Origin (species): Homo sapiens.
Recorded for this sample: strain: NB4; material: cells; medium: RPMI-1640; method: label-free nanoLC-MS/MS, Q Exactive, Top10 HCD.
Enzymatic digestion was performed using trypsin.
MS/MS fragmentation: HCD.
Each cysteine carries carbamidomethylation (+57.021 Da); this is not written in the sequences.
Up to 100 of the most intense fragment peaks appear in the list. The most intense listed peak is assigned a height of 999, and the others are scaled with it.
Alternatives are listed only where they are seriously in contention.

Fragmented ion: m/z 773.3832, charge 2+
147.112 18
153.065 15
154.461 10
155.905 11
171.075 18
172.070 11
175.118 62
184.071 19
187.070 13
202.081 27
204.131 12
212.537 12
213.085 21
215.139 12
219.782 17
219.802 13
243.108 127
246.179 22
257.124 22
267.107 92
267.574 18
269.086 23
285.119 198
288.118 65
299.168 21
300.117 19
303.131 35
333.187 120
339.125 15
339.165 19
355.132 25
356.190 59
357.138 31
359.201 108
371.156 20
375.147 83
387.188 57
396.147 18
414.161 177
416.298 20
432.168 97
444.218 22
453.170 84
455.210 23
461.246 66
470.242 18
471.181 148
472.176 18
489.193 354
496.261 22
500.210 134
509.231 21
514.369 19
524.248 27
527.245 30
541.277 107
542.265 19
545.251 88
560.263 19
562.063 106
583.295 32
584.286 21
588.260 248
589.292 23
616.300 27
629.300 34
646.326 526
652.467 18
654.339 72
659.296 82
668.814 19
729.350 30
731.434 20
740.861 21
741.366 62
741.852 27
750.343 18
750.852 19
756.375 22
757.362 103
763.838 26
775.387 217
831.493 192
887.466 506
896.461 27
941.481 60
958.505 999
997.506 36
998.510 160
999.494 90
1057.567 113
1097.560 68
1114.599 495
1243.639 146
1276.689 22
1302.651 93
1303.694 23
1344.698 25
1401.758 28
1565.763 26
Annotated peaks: 175.118 y1; 333.187 y3; 461.246 y4; 646.326 y6; 887.466 y8; 958.505 y9; 1057.567 y10; 1114.599 y11; 1243.639 y12; 1344.698 y13; 202.081 b2; 303.131 b3; 432.168 b4; 489.193 b5; 588.260 b6; 659.296 b7; 444.218 y4-NH3; 629.300 y6-NH3; 756.375 y7-H2O; 757.362 y7-NH3; 941.481 y9-NH3; 1097.560 y11-NH3; 184.071 b2-H2O; 285.119 b3-H2O; 414.161 b4-H2O; 471.181 b5-H2O; 560.263 a6; 187.070 internal-EG; 257.124 internal-QQ; 288.118 internal-TEG; 375.147 internal-STEG; 387.188 internal-TEGV
ID: (+43.01)-ASTEGVAIQGQQGTR
Certainty: 99%
Runners-up: nothing close
Modifications: carbamylation on the N-terminus | Elemental formula: C61H104N22O25 | Precursor error: -1.6 ppm | Bonds covered: 10 of 14 | Protein match: Nuclear pore complex protein Nup205 (NUP205, Q92621) | Species: Homo sapiens | Neutral mass: 1544.752 Da | Residues the ladder does not order: A1-S2, I8-Q9, G10-Q11, G13-T14